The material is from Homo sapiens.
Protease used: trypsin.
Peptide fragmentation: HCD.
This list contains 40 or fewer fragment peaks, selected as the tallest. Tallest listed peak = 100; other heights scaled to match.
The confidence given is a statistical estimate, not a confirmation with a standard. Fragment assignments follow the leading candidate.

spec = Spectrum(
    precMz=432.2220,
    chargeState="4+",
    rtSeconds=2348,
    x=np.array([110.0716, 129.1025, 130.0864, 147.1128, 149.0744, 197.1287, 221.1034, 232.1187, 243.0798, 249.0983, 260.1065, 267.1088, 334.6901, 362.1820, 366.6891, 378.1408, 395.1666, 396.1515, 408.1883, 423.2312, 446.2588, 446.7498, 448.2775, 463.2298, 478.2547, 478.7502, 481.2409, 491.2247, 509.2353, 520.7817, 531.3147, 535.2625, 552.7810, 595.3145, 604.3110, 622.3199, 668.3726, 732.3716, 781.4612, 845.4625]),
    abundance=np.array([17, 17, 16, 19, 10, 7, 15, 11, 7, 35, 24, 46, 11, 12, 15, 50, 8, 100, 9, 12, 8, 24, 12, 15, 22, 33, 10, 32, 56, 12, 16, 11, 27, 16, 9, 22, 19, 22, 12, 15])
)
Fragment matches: 147.1128 -> y1 | 448.2775 -> y4 | 595.3145 -> y5 | 732.3716 -> y6 | 366.6891 -> y6^2 | 845.4625 -> y7 | 423.2312 -> y7^2 | 552.7810 -> y9^2 | 267.1088 -> b2 | 396.1515 -> b3 | 509.2353 -> b4 | 622.3199 -> b5 | 129.1025 -> y1-H2O | 130.0864 -> y1-NH3 | 531.3147 -> y5-CH4SO | 668.3726 -> y6-CH4SO | 334.6901 -> y6-CH4SO^2 | 781.4612 -> y7-CH4SO | 478.2547 -> y8-H2O^2 | 478.7502 -> y8-NH3^2 | 520.7817 -> y9-CH4SO^2 | 249.0983 -> b2-H2O | 378.1408 -> b3-H2O | 491.2247 -> b4-H2O | 604.3110 -> b5-H2O | 481.2409 -> a4 | 260.1065 -> internal-MQ | 110.0716 -> H immonium
Best match: EHEILMQLHM(ox)STLK
Confidence: 99%
Calculated mass: 1724.8590 Da
Precursor error: -0.0 ppm
Share of listed intensity explained: 84%
Bond coverage: 9 of 13
Protein: Translin-associated factor X-interacting protein 1 (TSNAXIP1, Q2TAA8)
Residues: 288-301
Order not shown by the fragments: E1-H2, M6-Q7, S11-L13